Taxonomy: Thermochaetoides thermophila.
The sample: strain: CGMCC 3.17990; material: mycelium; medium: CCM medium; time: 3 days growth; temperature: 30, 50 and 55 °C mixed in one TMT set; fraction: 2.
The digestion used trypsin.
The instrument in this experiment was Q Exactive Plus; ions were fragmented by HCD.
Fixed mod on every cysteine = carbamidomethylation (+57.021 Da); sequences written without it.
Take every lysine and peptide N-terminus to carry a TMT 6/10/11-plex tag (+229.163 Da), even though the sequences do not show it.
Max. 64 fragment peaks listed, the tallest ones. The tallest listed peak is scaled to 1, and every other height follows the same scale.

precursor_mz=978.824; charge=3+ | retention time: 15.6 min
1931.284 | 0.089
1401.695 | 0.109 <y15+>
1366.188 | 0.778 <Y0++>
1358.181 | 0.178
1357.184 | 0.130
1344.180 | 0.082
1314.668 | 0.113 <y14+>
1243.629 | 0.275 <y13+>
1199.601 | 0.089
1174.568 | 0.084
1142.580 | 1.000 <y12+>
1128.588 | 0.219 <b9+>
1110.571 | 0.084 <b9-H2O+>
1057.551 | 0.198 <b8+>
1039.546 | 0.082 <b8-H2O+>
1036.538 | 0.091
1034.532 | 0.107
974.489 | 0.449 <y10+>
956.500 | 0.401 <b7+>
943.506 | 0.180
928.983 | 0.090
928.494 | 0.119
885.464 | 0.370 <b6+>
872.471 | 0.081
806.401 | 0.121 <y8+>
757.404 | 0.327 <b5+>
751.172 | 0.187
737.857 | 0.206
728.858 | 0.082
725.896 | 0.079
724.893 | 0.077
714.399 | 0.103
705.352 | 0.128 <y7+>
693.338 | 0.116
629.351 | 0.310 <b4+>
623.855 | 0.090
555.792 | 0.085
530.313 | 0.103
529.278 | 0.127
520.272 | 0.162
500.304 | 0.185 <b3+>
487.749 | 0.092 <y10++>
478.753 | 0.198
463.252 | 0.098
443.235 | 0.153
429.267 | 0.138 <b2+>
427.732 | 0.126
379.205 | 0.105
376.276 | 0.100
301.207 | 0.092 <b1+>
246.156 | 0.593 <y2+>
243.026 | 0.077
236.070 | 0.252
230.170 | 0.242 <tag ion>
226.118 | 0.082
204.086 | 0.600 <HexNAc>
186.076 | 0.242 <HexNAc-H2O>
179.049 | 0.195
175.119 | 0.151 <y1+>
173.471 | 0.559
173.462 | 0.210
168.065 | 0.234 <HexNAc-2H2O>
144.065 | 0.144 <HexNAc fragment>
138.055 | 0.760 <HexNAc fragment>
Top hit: AQAEQQATATTSATPAPATTATADAR, carrying O-linked sugar of composition HexNAc1 (+203.079 Da) at an undetermined site (probable, 90%)
Measured neutral mass: 2933.450 Da